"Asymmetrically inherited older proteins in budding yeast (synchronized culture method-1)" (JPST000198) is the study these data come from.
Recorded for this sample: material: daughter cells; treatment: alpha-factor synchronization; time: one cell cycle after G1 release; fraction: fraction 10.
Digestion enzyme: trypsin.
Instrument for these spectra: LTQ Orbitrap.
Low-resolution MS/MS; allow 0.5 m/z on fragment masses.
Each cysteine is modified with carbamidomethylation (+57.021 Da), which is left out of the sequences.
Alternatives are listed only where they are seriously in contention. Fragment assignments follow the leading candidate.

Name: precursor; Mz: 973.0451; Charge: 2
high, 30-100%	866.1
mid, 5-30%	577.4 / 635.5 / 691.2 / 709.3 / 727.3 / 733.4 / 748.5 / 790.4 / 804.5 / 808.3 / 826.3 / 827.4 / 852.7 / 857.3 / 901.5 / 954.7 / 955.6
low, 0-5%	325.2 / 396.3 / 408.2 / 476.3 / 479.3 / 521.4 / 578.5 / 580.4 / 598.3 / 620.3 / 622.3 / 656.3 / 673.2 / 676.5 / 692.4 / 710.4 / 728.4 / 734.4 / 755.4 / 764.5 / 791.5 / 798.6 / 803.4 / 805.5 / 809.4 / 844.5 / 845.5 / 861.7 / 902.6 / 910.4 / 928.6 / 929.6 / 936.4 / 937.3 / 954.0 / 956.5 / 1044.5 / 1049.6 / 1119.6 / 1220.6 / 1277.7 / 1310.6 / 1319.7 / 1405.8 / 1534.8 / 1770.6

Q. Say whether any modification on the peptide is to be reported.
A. No reportable modification.

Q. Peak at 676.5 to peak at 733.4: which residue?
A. For a gap of 56.9, the match is glycine (G), with residue mass 57.0.

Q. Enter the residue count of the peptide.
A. Number of residues: 19.

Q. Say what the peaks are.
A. 396.3 [b_4+] | 476.3 [y_4+] | 577.4 [y_5+] | 578.5 [y_5+ isotope] | 676.5 [y_6+] | 733.4 [y_7+] | 734.4 [y_7+ isotope] | 798.6 [a_8+] | 804.5 [y_8+] | 805.5 [y_8+ isotope] | 808.3 [b_8-H2O+] | 826.3 [b_8+] | 827.4 [b_8+ isotope] | 852.7 [y_17++] | 901.5 [y_9+] | 902.6 [y_9+ isotope] | 954.7 [y_10-H2O+] | 1044.5 [b_10+] | 1119.6 [y_11+] | 1220.6 [y_12+] | 1319.7 [y_13+]

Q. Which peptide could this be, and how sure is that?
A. IKPGMVVTFAPAGVTTEVK
ID confidence: 0.99
Alternative assignments: none close